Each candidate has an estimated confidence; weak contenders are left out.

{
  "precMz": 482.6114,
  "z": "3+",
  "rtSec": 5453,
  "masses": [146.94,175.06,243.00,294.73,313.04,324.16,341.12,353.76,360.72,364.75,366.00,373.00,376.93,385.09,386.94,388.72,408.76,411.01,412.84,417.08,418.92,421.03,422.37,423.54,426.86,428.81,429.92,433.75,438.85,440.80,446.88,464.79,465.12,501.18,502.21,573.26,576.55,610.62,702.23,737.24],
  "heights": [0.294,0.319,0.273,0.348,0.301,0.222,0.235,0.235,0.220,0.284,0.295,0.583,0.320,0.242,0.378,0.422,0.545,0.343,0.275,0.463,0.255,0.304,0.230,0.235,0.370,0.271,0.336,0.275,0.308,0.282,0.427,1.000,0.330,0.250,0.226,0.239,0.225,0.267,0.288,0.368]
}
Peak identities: {"y1 +K": 146.94, "y4 +EIL": 502.21, "y5 +A": 573.26, "y6 +E": 702.23, "b2 +SS": 175.06, "b4 +NK": 417.08, "y2-NH3": 243.00, "y3 or b7²⁺": 373.00}
Best hit: SSNKLLTEAEILK - firm, 99%
Intensity explained: 21%
Cleavages seen: 6 of 12
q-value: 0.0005
Precursor neutral mass: 1444.812 Da

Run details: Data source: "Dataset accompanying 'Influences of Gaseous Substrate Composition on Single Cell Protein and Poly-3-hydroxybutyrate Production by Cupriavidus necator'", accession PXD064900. Biological source: Cupriavidus necator H16. Cupriavidus necator was grown in bioreactors on different H2:CO2 gas ratios (1:1, 3:1, 8:1) to study single cell protein and PHB production. Cell pellets were sampled on days 0, 1 and 7 for label-free proteomics to compare protein expression across gas ratios and time. Cell lysis and trypsin digestion by pressure cycling; nanoLC 240 min on Ultimate 3000 with Orbitrap Fusion Lumos, data-dependent OT-IT acquisition; label-free quantification in Proteome Discoverer. Recorded for this sample: strain: H16 (ATCC 17699); material: cell pellet; medium: defined minimal medium DSM 55 modified. Digestion was done with trypsin. The measurements were made on Orbitrap Fusion Lumos. The fragment scans are low resolution (about ±0.5 m/z).